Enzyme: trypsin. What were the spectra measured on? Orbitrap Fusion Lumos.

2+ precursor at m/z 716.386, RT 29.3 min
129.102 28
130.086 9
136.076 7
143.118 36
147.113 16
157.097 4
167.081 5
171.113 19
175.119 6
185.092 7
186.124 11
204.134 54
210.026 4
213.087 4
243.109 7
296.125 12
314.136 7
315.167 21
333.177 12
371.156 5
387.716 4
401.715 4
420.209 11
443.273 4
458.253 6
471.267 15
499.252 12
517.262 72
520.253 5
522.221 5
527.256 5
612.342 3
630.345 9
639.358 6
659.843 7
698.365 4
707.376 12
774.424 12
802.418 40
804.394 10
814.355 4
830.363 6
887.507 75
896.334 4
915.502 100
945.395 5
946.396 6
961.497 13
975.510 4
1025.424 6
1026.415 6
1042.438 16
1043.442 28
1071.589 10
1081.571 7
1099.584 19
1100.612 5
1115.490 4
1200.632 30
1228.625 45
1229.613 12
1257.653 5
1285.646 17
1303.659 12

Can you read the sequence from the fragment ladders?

Precursor record: m/z 716.386 | charge 2+ | neutral mass 1430.757 Da.

Stepping through the y ions from the C-terminus, beginning from water plus a proton (19.018):
y1 147.113: +128.095 = K
y2 204.134: +57.021 = G
y3 333.177: +129.043 = E
y4 420.209: +87.032 = S
y5 517.262: +97.053 = P
y6 630.345: +113.083 = L/I
y? 961.497: +331.152 = a gap that this step does not resolve
Gap between the last y ion and the whole peptide (MH+): 470.27 = a gap that this step does not resolve

The b series is read from the N-terminus and starts from a proton (1.007):
b? 315.167: +314.160 = a gap that fits K + W (order open)
b? 471.267: +156.100 = R
b? 639.358: +168.091 = a gap that fits A + P (order open)
b? 802.418: +163.060 = Y
b? 915.502: +113.084 = L/I
b? 1099.584: +184.082 = a gap that fits P + S (order open)
b? 1228.625: +129.041 = E
b? 1285.646: +57.021 = G
Step from the last b ion to MH+ less water: 128.11 = K

Partial sequence: {314.160}R{168.091}YLPSEGK. Any L could be I.

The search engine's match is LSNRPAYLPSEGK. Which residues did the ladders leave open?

LSN weighs 314.159, for the gap of 314.160.
PA weighs 168.090, for the gap of 168.091.
The whole peptide comes to 1430.752 Da, against 1430.757 measured.

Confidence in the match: very strong
Annotated peaks: y1-H2O (129.102), y1-NH3 (130.086), imm. Y (136.076), y1 (147.113), internal PS-CO (157.097), internal PS-H2O (167.081), internal PS (185.092), y2-H2O (186.124), y2 (204.134), internal PSE-H2O (296.125), internal PSE (314.136), b3 (315.167), y3 (333.177), internal PSEG (371.156), b7++ (401.715), y4 (420.209), a4 (443.273), b8++ (458.253), b4 (471.267), y5-H2O (499.252), y5 (517.262), y6-H2O (612.342), y6 (630.345), b6 (639.358), y12++ (659.843), precursor-H2O++ (707.376), a7 (774.424), b7 (802.418), a8 (887.507), b8 (915.502), y9 (961.497), a10 (1071.589), b10-H2O (1081.571), b10 (1099.584), a11 (1200.632), b11 (1228.625), a12 (1257.653), b12 (1285.646)